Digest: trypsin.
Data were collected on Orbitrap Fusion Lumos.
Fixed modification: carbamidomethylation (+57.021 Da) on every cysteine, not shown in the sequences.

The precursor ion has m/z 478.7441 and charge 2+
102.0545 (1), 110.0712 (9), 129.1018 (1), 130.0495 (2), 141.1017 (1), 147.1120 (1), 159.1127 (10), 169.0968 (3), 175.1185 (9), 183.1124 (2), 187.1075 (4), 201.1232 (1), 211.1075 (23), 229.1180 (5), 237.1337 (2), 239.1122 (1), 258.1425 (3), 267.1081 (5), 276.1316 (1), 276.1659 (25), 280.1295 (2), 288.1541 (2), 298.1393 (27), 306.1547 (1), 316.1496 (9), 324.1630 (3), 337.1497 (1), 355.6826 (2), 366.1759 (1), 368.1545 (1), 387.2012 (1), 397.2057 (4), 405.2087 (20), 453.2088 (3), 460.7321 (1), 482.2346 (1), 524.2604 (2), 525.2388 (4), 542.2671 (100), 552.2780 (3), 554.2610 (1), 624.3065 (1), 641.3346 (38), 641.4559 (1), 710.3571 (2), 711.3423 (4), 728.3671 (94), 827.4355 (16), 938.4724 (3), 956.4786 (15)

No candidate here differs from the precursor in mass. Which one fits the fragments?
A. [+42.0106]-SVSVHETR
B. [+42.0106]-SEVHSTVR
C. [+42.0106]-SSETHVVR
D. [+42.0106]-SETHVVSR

Answer: A
Matched b and y ions stand at 11 for A, 3 for B, 3 for C and 3 for D.

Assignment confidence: 99%
Assigned peaks:
ion	m/z
y4	542.2671
y6	728.3671
y5	641.3346
b3-H2O	298.1393
y2	276.1659
b2-H2O	211.1075
y3	405.2087
y7	827.4355
precursor	956.4786
VS-CO internal	159.1127
imm H	110.0712
b3	316.1496
y1	175.1185
b2	229.1180
HE internal	267.1081
y6-NH3	711.3423
y4-NH3	525.2388
b4-H2O	397.2057
VS internal	187.1075
SVH internal	324.1630
VS-H2O internal	169.0968
SVHE internal	453.2088
b5	552.2780
y6-H2O	710.3571
a3	288.1541
VH internal	237.1337
y6-H2O^2+	355.6826
y4-H2O	524.2604
b1	130.0495
VHE internal	366.1759
SVH-H2O internal	306.1547
y5-NH3	624.3065
a1	102.0545
y3-H2O	387.2012
HET internal	368.1545
a2	201.1232
HE-CO internal	239.1122